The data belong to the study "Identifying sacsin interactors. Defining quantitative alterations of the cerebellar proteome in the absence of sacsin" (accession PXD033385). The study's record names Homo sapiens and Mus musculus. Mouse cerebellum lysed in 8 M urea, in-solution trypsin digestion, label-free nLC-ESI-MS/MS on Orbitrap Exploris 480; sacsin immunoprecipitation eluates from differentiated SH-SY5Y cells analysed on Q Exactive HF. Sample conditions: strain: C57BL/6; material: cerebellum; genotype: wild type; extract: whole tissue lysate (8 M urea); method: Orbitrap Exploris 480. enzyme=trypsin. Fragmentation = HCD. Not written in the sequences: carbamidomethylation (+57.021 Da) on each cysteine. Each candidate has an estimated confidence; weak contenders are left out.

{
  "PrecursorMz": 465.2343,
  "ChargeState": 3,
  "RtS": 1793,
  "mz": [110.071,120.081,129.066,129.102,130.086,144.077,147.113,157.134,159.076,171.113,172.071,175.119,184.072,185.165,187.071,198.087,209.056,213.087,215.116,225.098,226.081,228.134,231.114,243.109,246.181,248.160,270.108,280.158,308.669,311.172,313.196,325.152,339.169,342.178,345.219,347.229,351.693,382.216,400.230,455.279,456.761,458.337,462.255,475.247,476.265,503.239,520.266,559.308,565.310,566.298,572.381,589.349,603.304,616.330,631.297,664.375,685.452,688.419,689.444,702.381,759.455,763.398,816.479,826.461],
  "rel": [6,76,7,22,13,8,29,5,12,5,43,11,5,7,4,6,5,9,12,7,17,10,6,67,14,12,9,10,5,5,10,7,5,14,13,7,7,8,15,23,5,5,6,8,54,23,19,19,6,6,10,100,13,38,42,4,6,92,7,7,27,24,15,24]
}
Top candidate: SATM(+15.99)PSDVLEVTK
ID confidence: 99%
Modified residues: oxidation on M4
Elemental formula: C58H100N14O23S
Explained intensity: 31%
Order not fixed by the main ion series: S1-A2, T3-D7
Ions assigned: 589.349 [y5]; 688.419 [y6]; 476.265 [y4]; 147.113 [y1]; 129.102 [y1-H2O]; 130.086 [y1-NH3]; 159.076 [b2]; 248.160 [y2]; 347.229 [y3]
Further peaks fit a co-eluting peptide: NGAVIMAVR (2+, m/z 465.76): 172.071 [b2]; 175.119 [y1]; 243.109 [b3]; 342.178 [b4]; 759.455 [y7]; 816.479 [y8]